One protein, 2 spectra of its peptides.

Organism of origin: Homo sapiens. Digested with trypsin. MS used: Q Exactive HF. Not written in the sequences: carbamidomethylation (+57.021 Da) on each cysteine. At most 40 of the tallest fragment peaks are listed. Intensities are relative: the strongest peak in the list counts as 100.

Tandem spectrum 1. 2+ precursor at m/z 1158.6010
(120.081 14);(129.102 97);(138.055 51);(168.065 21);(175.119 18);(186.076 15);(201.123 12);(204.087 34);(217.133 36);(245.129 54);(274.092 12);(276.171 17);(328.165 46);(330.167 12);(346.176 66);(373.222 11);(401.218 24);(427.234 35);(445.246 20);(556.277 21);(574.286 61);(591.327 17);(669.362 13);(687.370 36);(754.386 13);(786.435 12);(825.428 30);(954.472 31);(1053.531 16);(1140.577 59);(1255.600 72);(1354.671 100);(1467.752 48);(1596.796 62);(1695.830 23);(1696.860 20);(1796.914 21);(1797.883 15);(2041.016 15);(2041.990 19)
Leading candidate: FKPFTVEIVDSVEAYATMLR
Confidence in the match: almost certain, 99%
Not ruled out: n/a
What each peak is: 1354.67 y12, 1255.60 y11, 346.18 PFT internal, 1596.80 y14, 574.29 PFTVE internal, 1140.58 y10, 245.13 PF internal, 1467.75 y13, 328.17 PFT-18 internal, 217.13 PF-28 internal, 687.37 PFTVEI internal, 954.47 y8, 825.43 y7, 1796.91 b16, 445.25 PFTV internal, 175.12 y1, 591.33 y5, 276.17 b2, 1053.53 y9, 2041.02 y18, 120.08 imm. F, 754.39 y6, 201.12 TV internal, 330.17 TVE internal, 373.22 b3

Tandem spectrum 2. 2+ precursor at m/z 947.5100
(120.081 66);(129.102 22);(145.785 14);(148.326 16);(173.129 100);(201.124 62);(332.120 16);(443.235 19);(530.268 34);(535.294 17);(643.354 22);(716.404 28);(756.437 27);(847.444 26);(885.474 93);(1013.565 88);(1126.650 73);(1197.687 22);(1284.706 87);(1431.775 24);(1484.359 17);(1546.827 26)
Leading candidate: SIFDFSALKELLSGPNR
Confidence in the match: almost certain, 99%
Not ruled out: n/a
What each peak is: 173.13 a2, 885.47 y8, 1013.57 y9, 1284.71 y12, 1126.65 y10, 120.08 imm. F, 201.12 b2, 530.27 y5, 716.40 y13(2+), 756.44 y7, 1546.83 y14, 847.44 y15(2+), 1431.78 y13, 1197.69 y11, 643.35 y6, 443.24 y4

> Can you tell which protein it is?
Phosphoglucomutase-1 (PGM1, P36871).

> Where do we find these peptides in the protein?
FKPFTVEIVDSVEAYATMLR (181-200), SIFDFSALKELLSGPNR (201-217).

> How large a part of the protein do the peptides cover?
7% of the sequence (37 out of 562 residues).